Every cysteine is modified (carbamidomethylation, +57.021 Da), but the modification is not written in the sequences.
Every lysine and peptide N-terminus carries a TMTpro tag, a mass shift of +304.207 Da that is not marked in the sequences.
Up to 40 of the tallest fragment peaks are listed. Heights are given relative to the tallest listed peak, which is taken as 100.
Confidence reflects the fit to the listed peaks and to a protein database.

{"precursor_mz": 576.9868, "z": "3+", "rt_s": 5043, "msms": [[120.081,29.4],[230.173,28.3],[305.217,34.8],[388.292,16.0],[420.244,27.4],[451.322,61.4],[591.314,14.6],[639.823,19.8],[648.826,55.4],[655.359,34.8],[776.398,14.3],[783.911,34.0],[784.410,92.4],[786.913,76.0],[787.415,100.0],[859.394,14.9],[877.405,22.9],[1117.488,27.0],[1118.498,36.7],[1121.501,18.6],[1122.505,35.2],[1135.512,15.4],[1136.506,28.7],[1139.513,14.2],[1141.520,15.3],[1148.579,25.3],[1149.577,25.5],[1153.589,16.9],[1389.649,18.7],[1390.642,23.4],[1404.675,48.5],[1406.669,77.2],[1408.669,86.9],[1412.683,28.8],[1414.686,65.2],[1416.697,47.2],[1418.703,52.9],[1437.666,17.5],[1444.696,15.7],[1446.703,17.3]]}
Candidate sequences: none found
Neutral mass: 1727.939 Da

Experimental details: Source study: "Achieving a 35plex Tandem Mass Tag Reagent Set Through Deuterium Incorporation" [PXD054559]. Sample source (organism): Homo sapiens. Sample details: material: cells. Digested with trypsin. MS/MS fragmentation: HCD.